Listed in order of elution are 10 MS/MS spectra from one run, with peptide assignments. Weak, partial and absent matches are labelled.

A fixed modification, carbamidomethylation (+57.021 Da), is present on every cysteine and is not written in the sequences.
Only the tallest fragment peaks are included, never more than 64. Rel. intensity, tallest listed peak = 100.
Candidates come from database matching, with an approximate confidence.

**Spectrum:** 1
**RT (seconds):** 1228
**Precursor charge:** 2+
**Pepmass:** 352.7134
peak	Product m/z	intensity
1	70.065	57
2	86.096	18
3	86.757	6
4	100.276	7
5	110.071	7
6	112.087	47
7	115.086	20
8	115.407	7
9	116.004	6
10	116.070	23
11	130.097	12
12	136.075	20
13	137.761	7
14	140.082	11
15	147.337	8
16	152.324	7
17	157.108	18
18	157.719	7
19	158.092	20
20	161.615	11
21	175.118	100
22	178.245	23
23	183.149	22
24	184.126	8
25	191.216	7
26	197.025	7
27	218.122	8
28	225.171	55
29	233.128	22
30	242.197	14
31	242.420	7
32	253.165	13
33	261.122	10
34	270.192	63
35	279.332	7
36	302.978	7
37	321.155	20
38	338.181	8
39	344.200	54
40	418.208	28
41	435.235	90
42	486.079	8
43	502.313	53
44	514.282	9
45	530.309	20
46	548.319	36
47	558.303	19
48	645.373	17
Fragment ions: nothing assigned
Top candidate: none found

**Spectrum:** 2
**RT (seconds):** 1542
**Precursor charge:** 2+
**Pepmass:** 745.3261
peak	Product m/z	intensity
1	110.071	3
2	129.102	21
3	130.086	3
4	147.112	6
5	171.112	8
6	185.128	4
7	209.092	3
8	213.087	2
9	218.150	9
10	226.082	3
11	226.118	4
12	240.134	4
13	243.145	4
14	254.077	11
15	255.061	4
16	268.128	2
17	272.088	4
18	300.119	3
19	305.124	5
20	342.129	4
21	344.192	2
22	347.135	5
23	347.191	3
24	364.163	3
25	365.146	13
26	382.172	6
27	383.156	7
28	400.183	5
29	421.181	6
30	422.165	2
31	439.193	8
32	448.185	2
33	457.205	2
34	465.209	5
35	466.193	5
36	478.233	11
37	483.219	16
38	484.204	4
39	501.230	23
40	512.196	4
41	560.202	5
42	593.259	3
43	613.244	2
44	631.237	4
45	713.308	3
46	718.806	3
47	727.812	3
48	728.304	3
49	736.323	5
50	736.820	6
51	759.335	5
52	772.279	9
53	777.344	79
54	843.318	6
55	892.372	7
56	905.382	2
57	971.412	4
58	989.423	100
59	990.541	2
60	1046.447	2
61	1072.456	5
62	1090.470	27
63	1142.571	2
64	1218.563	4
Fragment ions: nothing assigned
Top candidate: none found

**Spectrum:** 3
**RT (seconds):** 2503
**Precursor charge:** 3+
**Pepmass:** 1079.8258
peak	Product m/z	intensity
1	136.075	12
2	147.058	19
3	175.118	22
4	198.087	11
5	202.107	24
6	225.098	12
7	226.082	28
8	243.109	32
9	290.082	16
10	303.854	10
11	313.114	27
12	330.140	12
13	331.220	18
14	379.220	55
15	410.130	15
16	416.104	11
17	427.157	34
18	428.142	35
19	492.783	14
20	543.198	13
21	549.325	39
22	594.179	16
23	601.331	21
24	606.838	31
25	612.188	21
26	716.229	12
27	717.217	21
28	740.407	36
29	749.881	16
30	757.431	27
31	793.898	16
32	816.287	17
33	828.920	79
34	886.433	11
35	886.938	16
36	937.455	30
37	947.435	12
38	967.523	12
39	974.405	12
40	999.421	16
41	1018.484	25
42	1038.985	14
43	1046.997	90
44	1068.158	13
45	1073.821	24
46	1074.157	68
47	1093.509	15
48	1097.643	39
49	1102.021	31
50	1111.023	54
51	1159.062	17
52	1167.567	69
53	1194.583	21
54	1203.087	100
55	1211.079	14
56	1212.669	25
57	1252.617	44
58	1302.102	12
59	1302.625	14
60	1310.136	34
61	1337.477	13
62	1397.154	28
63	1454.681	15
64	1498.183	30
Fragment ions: nothing assigned
Top candidate: not identified

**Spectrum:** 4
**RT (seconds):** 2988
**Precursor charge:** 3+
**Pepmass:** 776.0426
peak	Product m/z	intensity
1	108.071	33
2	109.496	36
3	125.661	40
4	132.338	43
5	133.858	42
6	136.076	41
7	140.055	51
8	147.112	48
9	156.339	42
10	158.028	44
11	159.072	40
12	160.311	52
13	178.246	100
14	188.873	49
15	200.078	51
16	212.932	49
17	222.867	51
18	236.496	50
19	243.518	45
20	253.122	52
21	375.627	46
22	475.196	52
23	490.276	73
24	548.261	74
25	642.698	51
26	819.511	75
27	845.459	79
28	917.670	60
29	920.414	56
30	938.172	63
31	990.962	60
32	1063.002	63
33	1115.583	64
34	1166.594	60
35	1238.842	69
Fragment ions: nothing assigned
Top candidate: not identified

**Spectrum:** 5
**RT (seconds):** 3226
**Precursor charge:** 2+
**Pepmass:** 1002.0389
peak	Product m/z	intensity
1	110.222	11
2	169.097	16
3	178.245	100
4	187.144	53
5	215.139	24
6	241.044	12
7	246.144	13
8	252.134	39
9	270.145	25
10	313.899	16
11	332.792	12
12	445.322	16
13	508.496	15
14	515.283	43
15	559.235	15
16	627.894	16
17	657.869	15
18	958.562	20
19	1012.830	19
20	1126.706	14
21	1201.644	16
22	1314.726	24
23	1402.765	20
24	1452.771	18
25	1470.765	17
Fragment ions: nothing assigned
Top candidate: no confident match

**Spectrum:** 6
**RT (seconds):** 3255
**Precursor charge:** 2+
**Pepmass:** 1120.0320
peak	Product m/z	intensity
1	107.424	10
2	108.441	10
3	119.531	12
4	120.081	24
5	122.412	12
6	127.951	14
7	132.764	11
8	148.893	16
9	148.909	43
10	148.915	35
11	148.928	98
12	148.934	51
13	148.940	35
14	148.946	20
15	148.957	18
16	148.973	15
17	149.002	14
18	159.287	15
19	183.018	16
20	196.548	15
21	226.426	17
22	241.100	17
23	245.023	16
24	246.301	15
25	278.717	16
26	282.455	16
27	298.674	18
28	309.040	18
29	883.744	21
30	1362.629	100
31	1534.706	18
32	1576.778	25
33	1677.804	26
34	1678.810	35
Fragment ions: 1362.629 (y_11); 1576.778 (y_13); 1677.804 (y_14); 120.081 (immonium F); 1678.810 (y_14 iso1)
Top candidate: FLDGETTLGEEQSLYAYFR
Est. probability: 60%

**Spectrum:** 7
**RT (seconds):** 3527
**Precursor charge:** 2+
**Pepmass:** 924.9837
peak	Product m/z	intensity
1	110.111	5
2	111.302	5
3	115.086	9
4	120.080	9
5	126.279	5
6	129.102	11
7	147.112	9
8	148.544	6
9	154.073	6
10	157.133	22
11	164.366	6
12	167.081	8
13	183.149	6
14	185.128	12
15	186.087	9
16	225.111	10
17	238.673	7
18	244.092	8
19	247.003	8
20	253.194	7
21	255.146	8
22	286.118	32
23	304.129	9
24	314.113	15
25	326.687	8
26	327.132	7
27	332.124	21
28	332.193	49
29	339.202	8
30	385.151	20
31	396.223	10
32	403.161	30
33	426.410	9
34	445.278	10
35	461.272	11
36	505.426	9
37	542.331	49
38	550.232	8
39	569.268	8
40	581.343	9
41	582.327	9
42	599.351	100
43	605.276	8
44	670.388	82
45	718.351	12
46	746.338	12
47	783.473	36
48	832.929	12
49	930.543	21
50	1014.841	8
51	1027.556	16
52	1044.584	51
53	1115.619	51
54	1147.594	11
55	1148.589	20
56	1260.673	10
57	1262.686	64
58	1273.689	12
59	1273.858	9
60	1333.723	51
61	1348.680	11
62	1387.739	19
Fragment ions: nothing assigned
Top candidate: unassigned

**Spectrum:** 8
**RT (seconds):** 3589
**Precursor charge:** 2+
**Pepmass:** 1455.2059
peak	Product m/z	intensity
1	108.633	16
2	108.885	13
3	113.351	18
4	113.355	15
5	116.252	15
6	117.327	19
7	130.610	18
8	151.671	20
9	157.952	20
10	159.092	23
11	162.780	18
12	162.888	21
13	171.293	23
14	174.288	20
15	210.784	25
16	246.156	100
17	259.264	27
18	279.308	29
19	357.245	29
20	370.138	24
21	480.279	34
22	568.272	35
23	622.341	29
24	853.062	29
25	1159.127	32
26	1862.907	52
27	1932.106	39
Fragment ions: nothing assigned
Top candidate: none found

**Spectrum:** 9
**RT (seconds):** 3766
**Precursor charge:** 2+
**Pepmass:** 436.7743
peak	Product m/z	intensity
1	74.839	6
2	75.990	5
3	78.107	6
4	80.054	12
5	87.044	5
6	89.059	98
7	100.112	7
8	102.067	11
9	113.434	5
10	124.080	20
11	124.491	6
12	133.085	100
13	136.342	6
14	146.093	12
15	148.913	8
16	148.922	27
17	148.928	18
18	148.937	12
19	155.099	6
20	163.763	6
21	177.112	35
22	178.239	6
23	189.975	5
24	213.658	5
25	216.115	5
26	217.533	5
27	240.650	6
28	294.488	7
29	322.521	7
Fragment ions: nothing assigned
Top candidate: no confident match

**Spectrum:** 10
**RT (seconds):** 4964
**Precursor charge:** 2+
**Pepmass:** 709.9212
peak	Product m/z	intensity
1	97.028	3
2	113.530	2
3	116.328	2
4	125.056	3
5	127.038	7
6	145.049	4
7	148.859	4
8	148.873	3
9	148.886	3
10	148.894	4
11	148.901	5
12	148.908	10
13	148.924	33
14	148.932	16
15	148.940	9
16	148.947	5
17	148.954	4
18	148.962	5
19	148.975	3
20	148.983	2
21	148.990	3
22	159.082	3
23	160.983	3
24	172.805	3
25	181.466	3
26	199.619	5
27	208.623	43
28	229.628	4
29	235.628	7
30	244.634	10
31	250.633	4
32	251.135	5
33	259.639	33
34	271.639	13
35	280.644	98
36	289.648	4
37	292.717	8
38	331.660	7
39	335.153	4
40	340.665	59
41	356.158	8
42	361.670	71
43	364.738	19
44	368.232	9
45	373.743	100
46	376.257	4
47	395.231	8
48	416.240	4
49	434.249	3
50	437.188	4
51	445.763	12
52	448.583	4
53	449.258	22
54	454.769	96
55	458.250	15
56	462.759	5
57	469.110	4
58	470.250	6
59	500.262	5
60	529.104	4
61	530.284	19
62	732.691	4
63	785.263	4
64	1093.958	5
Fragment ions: nothing assigned
Top candidate: not identified

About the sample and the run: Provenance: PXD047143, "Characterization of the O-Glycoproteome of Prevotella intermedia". In terms of species, the sample is from Prevotella intermedia ATCC 25611 = DSM 20706. The sample: strain: ATCC 25611. Digestion enzyme: trypsin. Mass spectrometer: Orbitrap Fusion Lumos.